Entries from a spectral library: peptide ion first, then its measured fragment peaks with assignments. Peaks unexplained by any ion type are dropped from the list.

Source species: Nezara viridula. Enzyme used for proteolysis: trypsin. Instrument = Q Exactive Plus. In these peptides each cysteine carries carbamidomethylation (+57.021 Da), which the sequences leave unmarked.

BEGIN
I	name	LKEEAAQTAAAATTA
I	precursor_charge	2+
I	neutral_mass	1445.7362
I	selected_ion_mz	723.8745
m/z  int  Annotation
173.092  0.152  y2-H2O
191.103  1.000  y2
226.119  0.081  TAA-H2O internal
242.186  0.122  b2
244.129  0.091  TAA internal
274.141  0.098  y3-H2O
292.151  0.166  y3
315.168  0.135  TAAA internal
416.215  0.089  y5-H2O
427.226  0.089  b8-H2O^2
498.257  0.097  b10-H2O^2
571.307  0.165  b5
642.339  0.167  b6
670.351  0.107  b14-H2O^2
670.844  0.127  b14-NH3^2
770.406  0.317  b7
871.451  0.261  b8
942.482  0.118  b9
1013.512  0.391  b10
1084.553  0.417  b11
1155.604  0.348  b12
1256.628  0.127  b13
END
Certainty: 0.99